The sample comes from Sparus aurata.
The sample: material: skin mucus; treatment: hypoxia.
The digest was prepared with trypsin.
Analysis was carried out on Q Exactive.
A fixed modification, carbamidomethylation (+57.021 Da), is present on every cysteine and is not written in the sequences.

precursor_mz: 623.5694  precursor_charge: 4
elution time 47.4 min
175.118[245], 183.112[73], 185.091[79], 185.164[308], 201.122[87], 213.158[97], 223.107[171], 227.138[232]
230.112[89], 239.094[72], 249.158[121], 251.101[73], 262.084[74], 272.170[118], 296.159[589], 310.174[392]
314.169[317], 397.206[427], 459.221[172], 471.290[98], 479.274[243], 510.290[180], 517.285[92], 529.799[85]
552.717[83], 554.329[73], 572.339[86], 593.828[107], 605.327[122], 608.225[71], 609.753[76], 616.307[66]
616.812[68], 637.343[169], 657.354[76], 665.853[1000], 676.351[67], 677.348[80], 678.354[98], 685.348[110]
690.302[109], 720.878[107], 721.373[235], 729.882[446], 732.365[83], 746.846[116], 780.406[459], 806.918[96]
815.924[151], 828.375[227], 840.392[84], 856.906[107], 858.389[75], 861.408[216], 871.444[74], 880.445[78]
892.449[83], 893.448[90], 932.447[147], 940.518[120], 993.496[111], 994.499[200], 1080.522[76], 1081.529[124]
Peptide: KVGSVTCEATQGSQTPVSETLRR [confident]
Chemical formula: C101H175N33O38S; Calculated monoisotopic mass: 2490.2496 Da; Precursor mass error: -0.5 ppm; Neutral mass: 2490.248 Da; Residues the ladder does not order: K1-V5, P16-R22
Peak annotations: 665.853 -> y12++ | 780.406 -> y14++ | 729.882 -> y13++ | 175.118 -> y1 | 479.274 -> y8++ | 721.373 -> y13-NH3++ | 861.408 -> b8 | 637.343 -> y11++ | 815.924 -> y15++ | 932.447 -> b9 | 940.518 -> y8-NH3 | 593.828 -> y10++ | 856.906 -> b17-H2O++ | 720.878 -> y13-H2O++ | 471.290 -> b5 | 806.918 -> y15-H2O++ | 230.112 -> int. TQ | 201.122 -> int. VT | 572.339 -> b6 | 529.799 -> y9++ | 732.365 -> b7 | 880.445 -> y16++ | 262.084 -> int. TC | 871.444 -> y16-H2O++ | 183.112 -> int. VT-H2O | 554.329 -> b6-H2O